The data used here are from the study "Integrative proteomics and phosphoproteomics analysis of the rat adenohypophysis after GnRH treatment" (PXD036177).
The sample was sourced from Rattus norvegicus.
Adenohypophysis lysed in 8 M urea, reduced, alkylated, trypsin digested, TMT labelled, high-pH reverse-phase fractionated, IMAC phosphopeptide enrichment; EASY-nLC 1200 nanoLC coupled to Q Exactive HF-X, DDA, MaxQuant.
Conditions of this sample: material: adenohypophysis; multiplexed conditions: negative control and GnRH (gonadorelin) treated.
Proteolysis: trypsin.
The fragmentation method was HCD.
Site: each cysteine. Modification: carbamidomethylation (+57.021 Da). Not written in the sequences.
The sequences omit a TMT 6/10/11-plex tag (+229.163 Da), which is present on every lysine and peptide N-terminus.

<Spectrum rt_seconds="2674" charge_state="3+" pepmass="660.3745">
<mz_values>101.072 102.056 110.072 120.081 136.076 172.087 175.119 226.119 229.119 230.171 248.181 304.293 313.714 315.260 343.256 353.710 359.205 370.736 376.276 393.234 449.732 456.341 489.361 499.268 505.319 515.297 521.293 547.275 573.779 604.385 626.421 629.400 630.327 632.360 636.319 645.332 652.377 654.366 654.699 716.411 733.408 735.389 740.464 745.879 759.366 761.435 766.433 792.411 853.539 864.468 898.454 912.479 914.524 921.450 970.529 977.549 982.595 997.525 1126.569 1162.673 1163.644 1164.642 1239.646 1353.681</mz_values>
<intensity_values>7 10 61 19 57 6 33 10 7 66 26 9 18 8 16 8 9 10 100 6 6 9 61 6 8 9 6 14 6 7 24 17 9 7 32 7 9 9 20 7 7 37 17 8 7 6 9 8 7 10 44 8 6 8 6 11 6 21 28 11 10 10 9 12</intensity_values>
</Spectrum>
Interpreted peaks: y1 +K = 376.276; y2 +I = 489.361; y3 +H = 626.421; y3^2 = 313.714; y4 +N = 740.464; y4^2 = 370.736; y6 +EL = 982.595; b1 +Y = 393.234; b2 +Q = 521.293; b3 +D = 636.319; b4 +V = 735.389; b5 +Y = 898.454; b6 +V = 997.525; b7 +E = 1126.569; b8 +L = 1239.646; b9 +N = 1353.681; b10^2 +H = 745.879; precursor-H2O^3 = 654.366; precursor-NH3^3 = 654.699; internal VE = 229.119; immonium Q = 101.072; immonium E = 102.056; immonium H = 110.072; immonium Y = 136.076; cleaved tag = 230.171
Top hit: YQDVYVELNHIK
Confidence in the match: firm, 99%
Other possibilities: none in contention
Modifications: only the fixed ones; Calculated monoisotopic mass: 1978.0930 Da; Precursor error: +4.4 ppm; Order not fixed by the main ion series: none